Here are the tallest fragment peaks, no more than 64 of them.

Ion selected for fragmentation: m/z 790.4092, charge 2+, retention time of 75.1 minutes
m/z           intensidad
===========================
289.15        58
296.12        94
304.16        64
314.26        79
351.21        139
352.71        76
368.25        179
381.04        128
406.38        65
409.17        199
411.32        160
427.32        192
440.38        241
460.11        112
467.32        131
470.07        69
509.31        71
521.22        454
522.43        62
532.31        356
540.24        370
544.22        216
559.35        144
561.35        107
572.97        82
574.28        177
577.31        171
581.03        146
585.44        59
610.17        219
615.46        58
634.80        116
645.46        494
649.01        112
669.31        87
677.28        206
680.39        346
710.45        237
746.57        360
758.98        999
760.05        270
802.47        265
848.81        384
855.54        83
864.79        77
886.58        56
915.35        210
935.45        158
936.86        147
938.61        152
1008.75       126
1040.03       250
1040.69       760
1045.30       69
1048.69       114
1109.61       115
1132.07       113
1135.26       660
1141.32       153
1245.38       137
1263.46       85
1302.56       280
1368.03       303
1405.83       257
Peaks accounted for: 532.31 is y5+; 645.46 is y6+; 1040.69 is y10+; 521.22 is y10++; 540.24 is b5+; 935.45 is b9+; 1048.69 is b10+; 1405.83 is b14+; 409.17 is b4-H2O+; 427.32 is b4+ or y4-H2O+
Ranked matches: {"[Gln->pyro-Glu]-QDAELPQGLLSQAAR": 0.99}
Modifications: cyclisation to pyroglutamate on the N-terminus; Molecular formula: C67H110N20O24; Matched intensity: 26%; Neutral mass: 1578.804 Da; Stretches of unproven order: Q1-L5, P6-L9, S11-A14

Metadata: Origin (species): Sus scrofa domesticus. The proteins had been digested by trypsin. Fragmentation was carried out by CID, with LTQ Orbitrap Velos as the instrument. Fragment m/z values are accurate only to about 0.5.